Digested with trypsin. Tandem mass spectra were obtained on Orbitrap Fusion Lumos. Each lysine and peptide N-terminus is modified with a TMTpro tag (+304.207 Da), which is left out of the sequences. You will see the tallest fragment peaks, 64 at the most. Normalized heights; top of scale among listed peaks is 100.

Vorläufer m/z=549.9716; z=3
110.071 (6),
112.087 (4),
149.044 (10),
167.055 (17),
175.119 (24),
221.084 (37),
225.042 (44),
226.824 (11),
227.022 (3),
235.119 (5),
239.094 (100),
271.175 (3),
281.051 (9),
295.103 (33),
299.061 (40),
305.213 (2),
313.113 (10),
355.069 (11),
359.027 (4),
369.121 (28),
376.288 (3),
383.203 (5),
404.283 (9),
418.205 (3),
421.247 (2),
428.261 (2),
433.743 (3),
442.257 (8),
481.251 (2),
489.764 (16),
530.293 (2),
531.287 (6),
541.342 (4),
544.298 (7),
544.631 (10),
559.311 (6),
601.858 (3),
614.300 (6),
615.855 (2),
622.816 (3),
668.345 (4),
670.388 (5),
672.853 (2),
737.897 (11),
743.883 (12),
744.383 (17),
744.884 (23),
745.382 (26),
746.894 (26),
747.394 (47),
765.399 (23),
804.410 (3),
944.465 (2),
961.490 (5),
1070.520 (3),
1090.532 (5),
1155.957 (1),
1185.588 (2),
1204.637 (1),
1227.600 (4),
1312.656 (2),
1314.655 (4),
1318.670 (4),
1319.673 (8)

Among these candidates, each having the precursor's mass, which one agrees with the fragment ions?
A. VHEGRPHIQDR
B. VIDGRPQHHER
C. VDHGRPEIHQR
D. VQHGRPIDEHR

VHEGRPHIQDR, listed as A.

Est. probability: 99%
Fragment annotation:
- imm. H, 110.071
- imm. R-NH3, 112.087
- y1, 175.119
- b2++, 271.175
- tag ion, 305.213
- a1, 376.288
- y6++, 383.203
- b1, 404.283
- y3, 418.205
- b5-NH3++, 433.743
- b5++, 442.257
- y8-NH3++, 481.251
- y8++, 489.764
- y4, 531.287
- b2, 541.342
- p-NH3+++, 544.298
- p-NH3+++ 13C, 544.631
- b7++, 559.311
- y10-NH3++, 614.300
- b8++, 615.855
- y10++, 622.816
- y5, 668.345
- b3, 670.388
- y6-H2O, 747.394
- y6, 765.399
- y8-NH3, 961.490
- y9-NH3, 1090.532
- y10-NH3, 1227.600